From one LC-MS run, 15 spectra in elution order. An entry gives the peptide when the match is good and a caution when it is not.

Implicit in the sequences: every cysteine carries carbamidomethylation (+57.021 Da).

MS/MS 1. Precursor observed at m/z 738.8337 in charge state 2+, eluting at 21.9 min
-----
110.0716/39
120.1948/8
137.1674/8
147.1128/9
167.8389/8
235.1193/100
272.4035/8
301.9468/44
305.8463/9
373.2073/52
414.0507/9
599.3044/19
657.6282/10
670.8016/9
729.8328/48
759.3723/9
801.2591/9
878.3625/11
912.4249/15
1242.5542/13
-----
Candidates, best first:
- HPSENPSEPEPEK, probability 90%
Error: -0.0 ppm; Intensity explained: 70%; Residues whose order the peaks leave open: H1-P2, S3-N5, P6-E8, P9-E10, P11-E12
Assignments: y1 = 147.1128, y3 = 373.2073, y5 = 599.3044, y8 = 912.4249, y11 = 1242.5542, b2 = 235.1193, b8 = 878.3625, precursor-H2O++ = 729.8328, imm. H = 110.0716

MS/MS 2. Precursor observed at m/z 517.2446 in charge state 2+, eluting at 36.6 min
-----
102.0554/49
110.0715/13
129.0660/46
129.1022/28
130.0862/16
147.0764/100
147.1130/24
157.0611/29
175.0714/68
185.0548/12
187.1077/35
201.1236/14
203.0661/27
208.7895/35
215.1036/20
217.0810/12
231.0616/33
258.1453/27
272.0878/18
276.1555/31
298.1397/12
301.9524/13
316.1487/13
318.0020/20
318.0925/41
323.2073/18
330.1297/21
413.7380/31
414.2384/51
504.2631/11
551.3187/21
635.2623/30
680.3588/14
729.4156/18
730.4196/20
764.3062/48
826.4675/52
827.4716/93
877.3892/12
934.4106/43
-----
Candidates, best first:
- VGLEDDTER, probability 90%
Error: +2.2 ppm; Intensity explained: 17%; Residues whose order the peaks leave open: D5-R9
Assignments: y5 = 635.2623, y6 = 764.3062, y7 = 877.3892, y8 = 934.4106, a2 = 129.1022, imm. E = 102.0554

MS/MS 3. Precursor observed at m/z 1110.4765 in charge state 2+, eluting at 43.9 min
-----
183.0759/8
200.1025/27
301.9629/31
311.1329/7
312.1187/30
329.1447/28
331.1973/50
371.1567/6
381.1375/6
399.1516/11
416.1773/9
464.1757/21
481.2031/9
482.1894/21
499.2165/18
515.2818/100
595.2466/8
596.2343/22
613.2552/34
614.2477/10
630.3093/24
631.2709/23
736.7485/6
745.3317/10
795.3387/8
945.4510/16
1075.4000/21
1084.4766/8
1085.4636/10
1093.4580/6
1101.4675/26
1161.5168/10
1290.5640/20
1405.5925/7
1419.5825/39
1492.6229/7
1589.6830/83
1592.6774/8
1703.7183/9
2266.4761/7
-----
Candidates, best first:
- QAESTNPSDETDSLDDPSPSK, probability 99%
Error: +1.6 ppm; Intensity explained: 71%; Residues whose order the peaks leave open: Q1-A2, T11-D12, S13-L14, P17-S18, P19-K21
Assignments: y3 = 331.1973, y5 = 515.2818, y6 = 630.3093, y7 = 745.3317, y9 = 945.4510, y11 = 1161.5168, y12 = 1290.5640, y13 = 1405.5925, y14 = 1492.6229, y15 = 1589.6830, y15++ = 795.3387, y16 = 1703.7183, b2 = 200.1025, b3 = 329.1447, b4 = 416.1773, b6 = 631.2709, b2-NH3 = 183.0759, b3-H2O = 311.1329, b3-NH3 = 312.1187, b4-NH3 = 399.1516, b5-H2O = 499.2165, b6-H2O = 613.2552, b6-NH3 = 614.2477, precursor-H2O++ = 1101.4675

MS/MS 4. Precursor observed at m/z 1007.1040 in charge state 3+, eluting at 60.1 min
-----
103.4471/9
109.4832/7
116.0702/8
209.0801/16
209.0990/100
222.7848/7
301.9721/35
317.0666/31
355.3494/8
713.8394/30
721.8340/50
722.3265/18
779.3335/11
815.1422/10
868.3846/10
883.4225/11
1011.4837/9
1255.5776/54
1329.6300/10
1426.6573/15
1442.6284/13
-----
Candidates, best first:
- NHLSDTEASSSTTM[Oxidation]DPPPVQEMNTEER, probability 60%
Assignments: y6 = 779.3335, y11 = 1329.6300, y12 = 1426.6573, y12++ = 713.8394, b8 = 868.3846

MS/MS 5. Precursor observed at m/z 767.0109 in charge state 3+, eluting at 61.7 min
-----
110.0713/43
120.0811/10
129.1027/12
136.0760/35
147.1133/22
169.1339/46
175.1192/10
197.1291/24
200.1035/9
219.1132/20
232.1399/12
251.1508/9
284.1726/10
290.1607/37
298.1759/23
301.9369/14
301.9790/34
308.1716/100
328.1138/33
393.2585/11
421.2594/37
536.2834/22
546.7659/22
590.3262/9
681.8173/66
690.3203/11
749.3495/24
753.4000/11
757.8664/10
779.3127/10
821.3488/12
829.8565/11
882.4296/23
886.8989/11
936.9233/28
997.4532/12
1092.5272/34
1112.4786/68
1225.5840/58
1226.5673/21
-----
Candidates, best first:
- DDPVTLQYCDPQHIDSMHK, probability 90%
Error: +2.8 ppm; Intensity explained: 29%; Residues whose order the peaks leave open: T5-L6, Q7-D10, P11-M17
Assignments: y1 = 147.1133, y2 = 284.1726, y9 = 1092.5272, y9++ = 546.7659, y13++ = 829.8565, y15++ = 936.9233, y17+++ = 690.3203, b3 = 328.1138, y1-H2O = 129.1027, y13-NH3++ = 821.3488, internal PVT = 298.1759, imm. H = 110.0713, imm. Y = 136.0760
Looks chimeric with: GLHLDDEYTASVGR, 2+, precursor 766.87. Ions: y1 = 175.1192, y2 = 232.1399, b3 = 308.1716, b4 = 421.2594, b5 = 536.2834, y6 = 590.3262, y8 = 882.4296, y9 = 997.4532

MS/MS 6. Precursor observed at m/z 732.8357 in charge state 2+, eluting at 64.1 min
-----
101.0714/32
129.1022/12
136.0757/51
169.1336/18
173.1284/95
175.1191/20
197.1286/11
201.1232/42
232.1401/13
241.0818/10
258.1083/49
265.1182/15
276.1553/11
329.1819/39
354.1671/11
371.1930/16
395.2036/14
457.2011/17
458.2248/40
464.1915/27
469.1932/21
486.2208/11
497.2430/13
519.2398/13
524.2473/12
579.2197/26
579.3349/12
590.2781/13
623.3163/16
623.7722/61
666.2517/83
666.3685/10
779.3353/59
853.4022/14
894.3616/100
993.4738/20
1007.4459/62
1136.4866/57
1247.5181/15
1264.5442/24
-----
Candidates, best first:
- SIQELDLSDCER, probability 99%
Error: +0.4 ppm; Intensity explained: 72%; Residues whose order the peaks leave open: S1-I2, C10-E11
Assignments: y1 = 175.1191, y3 = 464.1915, y4 = 579.2197, y5 = 666.2517, y6 = 779.3353, y7 = 894.3616, y8 = 1007.4459, y9 = 1136.4866, y10 = 1264.5442, b2 = 201.1232, b3 = 329.1819, b4 = 458.2248, y10-NH3 = 1247.5181, y10-H2O++ = 623.7722, a2 = 173.1284, internal QE = 258.1083, internal IQE = 371.1930, internal QELD = 486.2208, imm. Q = 101.0714
Looks chimeric with: KPESEYGSGYGGQTEVEYGR, 3+, precursor 731.66. Ions: y2 = 232.1401, y3 = 395.2036, y4 = 524.2473, y5 = 623.3163, y7 = 853.4022

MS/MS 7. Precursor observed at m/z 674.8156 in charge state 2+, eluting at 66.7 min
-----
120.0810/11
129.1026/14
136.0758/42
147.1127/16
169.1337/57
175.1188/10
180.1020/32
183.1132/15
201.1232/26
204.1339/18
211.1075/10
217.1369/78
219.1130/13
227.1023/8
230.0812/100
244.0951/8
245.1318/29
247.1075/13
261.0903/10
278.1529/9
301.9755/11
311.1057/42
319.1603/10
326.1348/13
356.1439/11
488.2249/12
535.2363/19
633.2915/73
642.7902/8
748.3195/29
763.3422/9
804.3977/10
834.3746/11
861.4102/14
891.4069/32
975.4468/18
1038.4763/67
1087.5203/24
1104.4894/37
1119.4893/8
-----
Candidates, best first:
- LMENIDPEEMK, probability 90%
Error: +8.6 ppm; Intensity explained: 34%; Residues whose order the peaks leave open: L1-M2, P7-E9
Assignments: y1 = 147.1127, y2 = 278.1529, y5 = 633.2915, y6 = 748.3195, y7 = 861.4102, y8 = 975.4468, y9 = 1104.4894, b2 = 245.1318, y1-H2O = 129.1026, a2 = 217.1369, internal PEE = 356.1439
Looks chimeric with: YM[Oxidation]FGAEVTDDGK, 2+, precursor 674.79. Ions: y2 = 204.1339, b2 = 311.1057, y3 = 319.1603, y5 = 535.2363, y9 = 891.4069, y10 = 1038.4763

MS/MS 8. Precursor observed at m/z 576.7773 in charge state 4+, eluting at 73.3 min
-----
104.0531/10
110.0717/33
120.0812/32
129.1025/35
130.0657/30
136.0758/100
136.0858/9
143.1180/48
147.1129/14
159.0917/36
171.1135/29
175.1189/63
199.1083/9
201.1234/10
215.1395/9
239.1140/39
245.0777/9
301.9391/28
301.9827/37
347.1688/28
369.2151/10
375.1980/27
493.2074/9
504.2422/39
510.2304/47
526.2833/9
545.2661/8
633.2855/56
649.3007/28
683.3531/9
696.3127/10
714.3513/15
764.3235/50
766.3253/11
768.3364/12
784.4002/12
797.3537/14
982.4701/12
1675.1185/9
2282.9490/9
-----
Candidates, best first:
- DADKLQHQGYGTLLMEEAER, probability 90%
Error: -2.2 ppm; Intensity explained: 44%; Residues whose order the peaks leave open: D1-Q6, H7-L13, A18-E19
Assignments: y1 = 175.1189, y3 = 375.1980, y4 = 504.2422, y5 = 633.2855, y6 = 764.3235, y14+++ = 545.2661, b13++ = 714.3513, b12-NH3++ = 649.3007, internal TL = 215.1395, imm. M = 104.0531, imm. H = 110.0717, imm. Y = 136.0758

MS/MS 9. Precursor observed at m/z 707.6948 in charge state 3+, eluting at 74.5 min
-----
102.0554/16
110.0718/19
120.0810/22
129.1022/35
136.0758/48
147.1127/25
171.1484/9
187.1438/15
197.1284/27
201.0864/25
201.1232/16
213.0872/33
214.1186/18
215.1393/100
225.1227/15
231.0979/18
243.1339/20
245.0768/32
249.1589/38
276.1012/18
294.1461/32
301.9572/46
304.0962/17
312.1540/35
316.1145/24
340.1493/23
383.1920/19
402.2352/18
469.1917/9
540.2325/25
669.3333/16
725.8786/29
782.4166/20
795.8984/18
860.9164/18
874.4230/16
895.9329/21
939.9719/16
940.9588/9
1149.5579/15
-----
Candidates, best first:
- EIDEALINGHIDIAVHSM[Oxidation]K, probability 90%
Error: +2.5 ppm; Intensity explained: 45%; Residues whose order the peaks leave open: E1-I2, D3-A5, N8-S17
Assignments: y1 = 147.1127, y2 = 294.1461, y12++ = 669.3333, y13++ = 725.8786, y14++ = 782.4166, y17++ = 939.9719, b2 = 243.1339, y1-H2O = 129.1022, y10-NH3 = 1149.5579, b2-H2O = 225.1227, b3-H2O = 340.1493, b4-H2O = 469.1917, b5-H2O = 540.2325, a1 = 102.0554, a2 = 215.1393, internal DEA = 316.1145, imm. H = 110.0718

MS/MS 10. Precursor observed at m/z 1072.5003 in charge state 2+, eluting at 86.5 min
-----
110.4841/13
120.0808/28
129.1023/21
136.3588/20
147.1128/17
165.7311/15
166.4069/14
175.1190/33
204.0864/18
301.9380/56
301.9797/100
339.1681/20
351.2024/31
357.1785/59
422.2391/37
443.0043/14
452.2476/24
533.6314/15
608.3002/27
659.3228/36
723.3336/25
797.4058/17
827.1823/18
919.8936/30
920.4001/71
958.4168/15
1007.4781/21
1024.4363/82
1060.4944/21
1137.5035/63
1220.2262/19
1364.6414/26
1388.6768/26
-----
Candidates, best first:
- TPASIM[Oxidation]YNILGEDDGEAGFK, probability 90%
Error: +3.8 ppm; Intensity explained: 47%; Residues whose order the peaks leave open: T1-S4, I5-Y7, N8-I9, G11-D13, G15-E16, G18-F19
Assignments: y1 = 147.1128, y3 = 351.2024, y4 = 422.2391, y6 = 608.3002, y7 = 723.3336, y10 = 1024.4363, y11 = 1137.5035, y13 = 1364.6414, b4 = 357.1785, b9 = 1007.4781, y1-H2O = 129.1023, b4-H2O = 339.1681, b5-H2O = 452.2476, imm. F = 120.0808

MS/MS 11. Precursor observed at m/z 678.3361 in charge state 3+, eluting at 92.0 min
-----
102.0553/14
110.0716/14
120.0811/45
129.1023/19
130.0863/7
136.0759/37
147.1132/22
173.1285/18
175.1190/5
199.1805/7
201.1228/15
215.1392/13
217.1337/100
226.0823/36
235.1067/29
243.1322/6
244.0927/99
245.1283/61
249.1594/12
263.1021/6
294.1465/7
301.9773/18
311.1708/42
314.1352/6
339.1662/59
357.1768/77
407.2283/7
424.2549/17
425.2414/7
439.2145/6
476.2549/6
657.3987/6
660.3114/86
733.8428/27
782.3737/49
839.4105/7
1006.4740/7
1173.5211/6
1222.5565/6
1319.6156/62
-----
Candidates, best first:
- ENLIPFPSEFKYEYEK, probability 99%
Error: +1.7 ppm; Intensity explained: 77%; Residues whose order the peaks leave open: E1-N2, S8-E9, F10-E13, Y14-E15
Assignments: y1 = 147.1132, y3 = 439.2145, y7 = 1006.4740, y9 = 1222.5565, y10 = 1319.6156, y10++ = 660.3114, y11++ = 733.8428, y12++ = 782.3737, b2 = 244.0927, b3 = 357.1768, y1-H2O = 129.1023, y1-NH3 = 130.0863, b2-H2O = 226.0823, b3-H2O = 339.1662, a1 = 102.0553, internal PF-CO = 217.1337, internal PF = 245.1283, internal PSE = 314.1352, imm. F = 120.0811, imm. Y = 136.0759

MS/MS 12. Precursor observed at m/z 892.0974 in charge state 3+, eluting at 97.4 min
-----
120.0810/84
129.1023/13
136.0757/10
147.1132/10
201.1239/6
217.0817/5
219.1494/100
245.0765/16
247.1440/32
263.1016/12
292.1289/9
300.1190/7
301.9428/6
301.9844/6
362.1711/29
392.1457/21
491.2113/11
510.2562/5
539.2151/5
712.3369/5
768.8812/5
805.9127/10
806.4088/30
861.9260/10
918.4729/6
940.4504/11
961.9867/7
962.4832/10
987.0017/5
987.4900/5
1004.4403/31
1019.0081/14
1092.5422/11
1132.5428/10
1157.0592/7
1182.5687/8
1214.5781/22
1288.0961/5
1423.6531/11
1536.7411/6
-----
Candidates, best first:
- VFDEFNSLSVIYQKPSYM[Oxidation]FTDK, probability 99%
Error: +1.2 ppm; Intensity explained: 88%; Residues whose order the peaks leave open: S9-V10, Y12-Q13, P15-M18, F19-D21
Assignments: y1 = 147.1132, y4 = 510.2562, y8 = 1004.4403, y9 = 1132.5428, y11 = 1423.6531, y11++ = 712.3369, y12 = 1536.7411, y12++ = 768.8812, y14++ = 861.9260, y15++ = 918.4729, y16++ = 961.9867, y17++ = 1019.0081, y18++ = 1092.5422, y19++ = 1157.0592, y20++ = 1214.5781, y21++ = 1288.0961, b2 = 247.1440, b3 = 362.1711, b4 = 491.2113, y1-H2O = 129.1023, y17-CH4SO++ = 987.0017, y20-CH4SO++ = 1182.5687, a2 = 219.1494, internal SL = 201.1239, internal TD = 217.0817, internal DE = 245.0765, internal FD = 263.1016, internal YQ = 292.1289, internal FDE = 392.1457, internal FDEF = 539.2151, imm. F = 120.0810, imm. Y = 136.0757, y16++ 13C = 962.4832

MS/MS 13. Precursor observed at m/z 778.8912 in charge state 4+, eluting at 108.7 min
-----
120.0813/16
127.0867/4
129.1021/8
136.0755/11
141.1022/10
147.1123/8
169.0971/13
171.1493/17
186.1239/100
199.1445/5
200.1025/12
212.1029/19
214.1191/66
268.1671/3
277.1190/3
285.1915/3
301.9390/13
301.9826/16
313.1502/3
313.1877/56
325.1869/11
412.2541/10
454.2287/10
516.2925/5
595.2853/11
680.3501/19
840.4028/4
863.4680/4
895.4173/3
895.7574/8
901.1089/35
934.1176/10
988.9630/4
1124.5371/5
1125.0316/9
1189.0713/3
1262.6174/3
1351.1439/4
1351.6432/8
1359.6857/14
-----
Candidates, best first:
- NVVVPNLESAIDEEKDVTHSALM[Oxidation]DLTEK, probability 90%
Error: +2.4 ppm; Intensity explained: 71%; Residues whose order the peaks leave open: N1-V2, P5-L7, E8-I11, D12-D16, V17-A21, L22-E27
Assignments: y1 = 147.1123, y12+++ = 454.2287, y17++ = 988.9630, y21++ = 1189.0713, y24++ = 1351.1439, y24+++ = 901.1089, y25+++ = 934.1176, b2 = 214.1191, b3 = 313.1877, b4 = 412.2541, b21++ = 1124.5371, y1-H2O = 129.1021, b25-H2O++ = 1359.6857, a2 = 186.1239, a3 = 285.1915, internal VV-CO = 171.1493, internal VV = 199.1445, internal PN = 212.1029, internal PNL = 325.1869, b21++ 13C = 1125.0316, y24++ 13C = 1351.6432

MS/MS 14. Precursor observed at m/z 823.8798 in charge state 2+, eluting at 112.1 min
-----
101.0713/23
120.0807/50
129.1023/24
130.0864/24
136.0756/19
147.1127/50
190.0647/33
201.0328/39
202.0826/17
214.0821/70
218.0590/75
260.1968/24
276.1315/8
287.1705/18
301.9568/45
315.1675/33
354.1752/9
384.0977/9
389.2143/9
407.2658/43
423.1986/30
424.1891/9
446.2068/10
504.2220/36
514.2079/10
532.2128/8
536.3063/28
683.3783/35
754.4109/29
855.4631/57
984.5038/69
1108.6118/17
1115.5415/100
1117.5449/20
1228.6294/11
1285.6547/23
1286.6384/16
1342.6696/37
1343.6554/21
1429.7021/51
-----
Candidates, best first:
- GCSGGLMETAFEFIK, probability 99%
Error: -1.8 ppm; Intensity explained: 71%; Residues whose order the peaks leave open: G1-C2
Assignments: y1 = 147.1127, y2 = 260.1968, y3 = 407.2658, y4 = 536.3063, y5 = 683.3783, y6 = 754.4109, y7 = 855.4631, y8 = 984.5038, y9 = 1115.5415, y10 = 1228.6294, y11 = 1285.6547, y12 = 1342.6696, y13 = 1429.7021, b2 = 218.0590, b6 = 532.2128, y1-H2O = 129.1023, y1-NH3 = 130.0864, b6-H2O = 514.2079, a2 = 190.0647, a6 = 504.2220, internal SGG = 202.0826, internal SGGL = 315.1675, internal FEF = 424.1891, imm. F = 120.0807

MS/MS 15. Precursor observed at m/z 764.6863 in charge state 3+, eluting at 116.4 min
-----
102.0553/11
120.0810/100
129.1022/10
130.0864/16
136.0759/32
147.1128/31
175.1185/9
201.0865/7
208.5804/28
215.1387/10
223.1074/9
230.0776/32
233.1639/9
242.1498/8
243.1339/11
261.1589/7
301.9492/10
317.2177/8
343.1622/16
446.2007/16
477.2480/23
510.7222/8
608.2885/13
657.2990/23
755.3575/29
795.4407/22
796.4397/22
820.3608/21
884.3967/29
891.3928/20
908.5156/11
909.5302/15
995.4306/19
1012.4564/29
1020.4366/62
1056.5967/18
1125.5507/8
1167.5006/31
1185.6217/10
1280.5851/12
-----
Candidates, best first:
- RANGEEYAEFLQEFMCAVK, probability 99%
Error: +0.9 ppm; Intensity explained: 72%; Residues whose order the peaks leave open: R1-E6, A17-V18
Assignments: y1 = 147.1128, y3 = 317.2177, y4 = 477.2480, y5 = 608.2885, y6 = 755.3575, y7 = 884.3967, y8 = 1012.4564, y9 = 1125.5507, b6 = 657.2990, b7 = 820.3608, b8 = 891.3928, b8++ = 446.2007, b9 = 1020.4366, b9++ = 510.7222, b10 = 1167.5006, b11 = 1280.5851, y1-H2O = 129.1022, y1-NH3 = 130.0864, y8-NH3 = 995.4306, internal AE = 201.0865, internal FL-CO = 233.1639, internal LQ = 242.1498, internal FL = 261.1589, imm. E = 102.0553, imm. F = 120.0810, imm. Y = 136.0759

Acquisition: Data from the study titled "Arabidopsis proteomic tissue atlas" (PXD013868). In terms of species, the sample is from Arabidopsis thaliana. Sample details: strain: Columbia-0; genotype: wild type. Proteins were cut into peptides with trypsin. Which instrument and fragmentation? Q Exactive HF and HCD.